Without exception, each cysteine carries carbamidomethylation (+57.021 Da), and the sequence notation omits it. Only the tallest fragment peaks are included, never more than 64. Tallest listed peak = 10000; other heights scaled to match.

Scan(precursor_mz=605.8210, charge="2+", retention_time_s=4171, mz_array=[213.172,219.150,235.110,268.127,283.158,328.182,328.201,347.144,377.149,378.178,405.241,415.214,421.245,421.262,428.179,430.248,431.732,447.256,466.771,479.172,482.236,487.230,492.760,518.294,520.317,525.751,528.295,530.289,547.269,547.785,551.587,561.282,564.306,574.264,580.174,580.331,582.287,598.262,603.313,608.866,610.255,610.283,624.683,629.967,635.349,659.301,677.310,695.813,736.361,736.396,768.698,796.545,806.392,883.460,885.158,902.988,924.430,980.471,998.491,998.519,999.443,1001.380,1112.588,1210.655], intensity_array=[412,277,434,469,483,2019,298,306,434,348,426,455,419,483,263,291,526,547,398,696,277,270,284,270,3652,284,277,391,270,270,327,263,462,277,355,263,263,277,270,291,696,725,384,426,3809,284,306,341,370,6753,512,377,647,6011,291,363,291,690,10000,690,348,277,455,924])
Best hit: VIDFTDVFVR
Chance of being right: 99%
Next best: none
Chemical formula: C57H87N13O16
Share of listed intensity explained: 61%
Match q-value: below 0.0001
Marked peaks: [(421.262, "y3 +FVR"), (520.317, "y4 +V"), (635.349, "y5 +D"), (736.396, "y6 +T"), (883.460, "y7 +F"), (998.491, "y8 +D"), (328.182, "b3 +VID"), (980.471, "y8-18"), (547.785, "y9-17^2")]

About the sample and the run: The digesting enzyme was trypsin.